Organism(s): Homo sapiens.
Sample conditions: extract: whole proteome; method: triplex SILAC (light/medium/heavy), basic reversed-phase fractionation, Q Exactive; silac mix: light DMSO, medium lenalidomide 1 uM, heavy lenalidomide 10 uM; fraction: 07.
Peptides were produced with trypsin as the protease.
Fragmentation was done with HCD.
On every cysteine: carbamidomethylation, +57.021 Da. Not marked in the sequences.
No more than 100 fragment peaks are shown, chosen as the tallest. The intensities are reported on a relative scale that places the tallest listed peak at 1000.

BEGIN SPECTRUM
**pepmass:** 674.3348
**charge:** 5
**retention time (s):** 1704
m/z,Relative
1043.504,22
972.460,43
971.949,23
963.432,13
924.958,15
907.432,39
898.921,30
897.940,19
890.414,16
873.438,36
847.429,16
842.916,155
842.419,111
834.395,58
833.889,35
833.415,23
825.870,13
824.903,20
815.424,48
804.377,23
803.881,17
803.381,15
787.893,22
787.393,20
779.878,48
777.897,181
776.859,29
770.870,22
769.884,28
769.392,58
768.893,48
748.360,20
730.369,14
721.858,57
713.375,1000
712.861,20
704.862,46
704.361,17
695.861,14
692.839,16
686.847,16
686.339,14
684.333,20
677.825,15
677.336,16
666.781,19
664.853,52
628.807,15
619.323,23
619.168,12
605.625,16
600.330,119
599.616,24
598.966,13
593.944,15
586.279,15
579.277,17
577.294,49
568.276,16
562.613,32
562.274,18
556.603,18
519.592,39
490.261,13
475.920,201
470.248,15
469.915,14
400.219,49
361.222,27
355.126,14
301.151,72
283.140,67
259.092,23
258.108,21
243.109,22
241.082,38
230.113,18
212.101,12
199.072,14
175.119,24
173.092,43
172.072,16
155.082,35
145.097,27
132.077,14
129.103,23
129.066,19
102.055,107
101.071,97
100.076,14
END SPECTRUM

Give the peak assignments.
  175.119 y1
  361.222 y3
  490.261 y4
  577.294 y5
  873.438 y8
  600.330 y11^2
  664.853 y12^2
  713.375 y13^2
  475.920 y13^3
  777.897 y14^2
  842.419 y15^2
  173.092 b2
  301.151 b3
  400.219 b4
  586.279 b6
  815.424 b8
  686.339 b13^2
  721.858 b14^2
  519.592 b15^3
  842.916 b16^2
  562.274 b16^3
  907.432 b17^2
  971.949 b18^2
  704.862 y13-NH3^2
  768.893 y14-H2O^2
  769.392 y14-NH3^2
  833.415 y15-H2O^2
  897.940 y16-NH3^2
  155.082 b2-H2O
  283.140 b3-H2O
  568.276 b6-H2O
  677.336 b13-H2O^2
  677.825 b13-NH3^2
  712.861 b14-H2O^2
  769.884 b15-H2O^2
  834.395 b16-NH3^2
  898.921 b17-NH3^2
  963.432 b18-NH3^2
  145.097 a2
  212.101 internal TQ-H2O
  230.113 internal TQ
  241.082 internal EE-H2O
  243.109 internal NQ
  258.108 internal QE
  259.092 internal EE
  101.071 Q immonium
  102.055 E immonium
  562.613 b16^3 M+1
  686.847 b13^2 M+1

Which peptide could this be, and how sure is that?
#1 ATQVGEKTPKDESANQEEPEARVPAQSESVR	0.99

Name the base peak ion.
Assignment for m/z 713.375: y13^2, i.e. the last 13 residues (PEARVPAQSESVR), charge 2+.

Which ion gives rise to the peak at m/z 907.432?
The peak at m/z 907.432 is the ion b17^2, which here means the first 17 residues (ATQVGEKTPKDESANQE), charge 2+.

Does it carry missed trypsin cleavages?
The enzyme failed to cut after K7, K10 and R22, giving a count of 3.